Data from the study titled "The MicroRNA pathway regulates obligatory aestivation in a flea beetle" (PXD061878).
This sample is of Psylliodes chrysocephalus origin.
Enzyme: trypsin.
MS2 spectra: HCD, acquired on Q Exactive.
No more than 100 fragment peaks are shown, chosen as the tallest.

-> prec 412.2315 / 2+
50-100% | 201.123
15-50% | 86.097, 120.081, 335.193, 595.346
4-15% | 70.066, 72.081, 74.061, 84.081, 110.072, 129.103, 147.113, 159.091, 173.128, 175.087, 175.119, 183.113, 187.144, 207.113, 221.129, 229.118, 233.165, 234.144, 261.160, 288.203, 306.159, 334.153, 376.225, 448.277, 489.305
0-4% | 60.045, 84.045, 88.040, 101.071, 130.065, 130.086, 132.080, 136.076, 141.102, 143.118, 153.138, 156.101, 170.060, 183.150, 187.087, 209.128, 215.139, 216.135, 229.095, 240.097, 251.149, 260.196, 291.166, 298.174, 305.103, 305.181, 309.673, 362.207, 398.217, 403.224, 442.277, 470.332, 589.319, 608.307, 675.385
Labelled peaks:
60.045 imm. S
74.061 imm. T
84.081 imm. K-NH3
86.097 imm. L/I
88.040 a1
120.081 imm. F
129.103 y1-H2O
130.086 y1-NH3
147.113 y1
187.144 internal IT-CO
201.123 a2
215.139 internal IT
216.135 y2-H2O
229.118 b2
233.165 internal LF-CO
234.144 y2
261.160 internal LF
298.174 y5²⁺
335.193 y3
362.207 internal FIT
403.224 parent-H2O²⁺
448.277 y4
595.346 y5
First choice: DLFITSK (prob. 60%); alternatively DIFITSK (prob. 30%)
The I/L forms fit the peaks equally well.
Observed mass: 822.448 Da